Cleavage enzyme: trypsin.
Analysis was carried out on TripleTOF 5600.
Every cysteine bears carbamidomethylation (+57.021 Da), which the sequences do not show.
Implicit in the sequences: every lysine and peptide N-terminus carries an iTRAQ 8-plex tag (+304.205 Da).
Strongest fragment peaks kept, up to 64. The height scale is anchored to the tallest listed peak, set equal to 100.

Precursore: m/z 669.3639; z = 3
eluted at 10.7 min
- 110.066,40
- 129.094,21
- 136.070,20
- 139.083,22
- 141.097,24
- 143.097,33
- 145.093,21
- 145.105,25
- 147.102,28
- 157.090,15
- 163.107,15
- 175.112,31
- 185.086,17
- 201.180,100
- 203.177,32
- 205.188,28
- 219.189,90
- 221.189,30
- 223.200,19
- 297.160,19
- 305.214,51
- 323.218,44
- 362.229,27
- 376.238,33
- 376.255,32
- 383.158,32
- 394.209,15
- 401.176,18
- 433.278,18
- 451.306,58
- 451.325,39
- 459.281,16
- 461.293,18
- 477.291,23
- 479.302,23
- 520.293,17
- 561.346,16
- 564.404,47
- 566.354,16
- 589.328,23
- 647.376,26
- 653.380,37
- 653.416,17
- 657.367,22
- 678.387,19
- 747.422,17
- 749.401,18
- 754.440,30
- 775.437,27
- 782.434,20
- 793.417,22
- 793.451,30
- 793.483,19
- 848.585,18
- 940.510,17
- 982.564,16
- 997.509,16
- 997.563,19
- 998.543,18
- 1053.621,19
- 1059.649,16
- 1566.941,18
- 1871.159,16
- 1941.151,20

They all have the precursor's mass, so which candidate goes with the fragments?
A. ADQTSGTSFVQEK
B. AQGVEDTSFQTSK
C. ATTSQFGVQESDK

Final answer: C, ATTSQFGVQESDK. The matched b and y ions number 2 for A, 2 for B and 8 for C.

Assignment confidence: 0.99
Ions assigned: y1 +K 451.33, y2 +D 566.35, y3 +S 653.38, y4 +E 782.43, b1 +A 376.26, b2 +T 477.29, b5 +TSQ 793.45, b6 +F 940.51, b2-18 459.28, b4-18 647.38, b5-18 775.44